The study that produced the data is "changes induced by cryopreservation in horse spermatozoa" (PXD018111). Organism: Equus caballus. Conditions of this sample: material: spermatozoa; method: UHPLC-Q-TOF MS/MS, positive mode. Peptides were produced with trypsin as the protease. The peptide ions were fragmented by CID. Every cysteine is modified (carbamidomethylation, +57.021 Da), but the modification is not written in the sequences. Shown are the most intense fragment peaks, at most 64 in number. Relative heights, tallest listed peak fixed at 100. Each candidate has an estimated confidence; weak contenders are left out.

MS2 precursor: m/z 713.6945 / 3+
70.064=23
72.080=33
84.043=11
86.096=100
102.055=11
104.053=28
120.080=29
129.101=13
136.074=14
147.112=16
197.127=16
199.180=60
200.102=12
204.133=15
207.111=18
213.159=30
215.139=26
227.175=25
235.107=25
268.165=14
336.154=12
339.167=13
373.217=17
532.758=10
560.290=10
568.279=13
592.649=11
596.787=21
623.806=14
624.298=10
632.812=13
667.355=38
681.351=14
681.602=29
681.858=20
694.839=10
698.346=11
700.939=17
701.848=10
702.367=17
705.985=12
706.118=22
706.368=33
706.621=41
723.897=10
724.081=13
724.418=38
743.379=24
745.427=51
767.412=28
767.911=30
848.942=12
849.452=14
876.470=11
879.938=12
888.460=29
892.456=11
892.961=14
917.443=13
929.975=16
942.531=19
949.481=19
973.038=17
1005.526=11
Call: YNTRPDAVFAGAMPIMASVK
Conf.: 90%
Formula: C95H151N25O27S2
Calculated monoisotopic mass: 2138.0653 Da
Matched intensity: 31%
Bond coverage: 7 of 19
Source protein: Dpy-19 like 2 (DPY19L2, A0A3Q2GVU4)
Residues: 643-662
Stretches of unproven order: Y1-V8, P14-V19
Matched peaks:
70.064=23 imm P
72.080=33 imm V
84.043=11 none
86.096=100 imm L/I
102.055=11 none
104.053=28 imm M
120.080=29 imm F
129.101=13 y1-H2O
136.074=14 imm Y
147.112=16 y1
197.127=16 none
199.180=60 none
200.102=12 AGA internal
204.133=15 none
207.111=18 none
213.159=30 none
215.139=26 none
227.175=25 none
235.107=25 none
268.165=14 none
336.154=12 none
339.167=13 none
373.217=17 y7++
532.758=10 b9++
560.290=10 none
568.279=13 b10++
592.649=11 none
596.787=21 b11++
623.806=14 b12-NH3++
624.298=10 none
632.812=13 none
667.355=38 none
681.351=14 none
681.602=29 none
681.858=20 none
694.839=10 none
698.346=11 none
700.939=17 none
701.848=10 none
702.367=17 none
705.985=12 none
706.118=22 none
706.368=33 none
706.621=41 none
723.897=10 none
724.081=13 none
724.418=38 none
743.379=24 none
745.427=51 y7
767.412=28 none
767.911=30 none
848.942=12 none
849.452=14 none
876.470=11 y8
879.938=12 none
888.460=29 none
892.456=11 none
892.961=14 none
917.443=13 b8
929.975=16 none
942.531=19 none
949.481=19 none
973.038=17 none
1005.526=11 none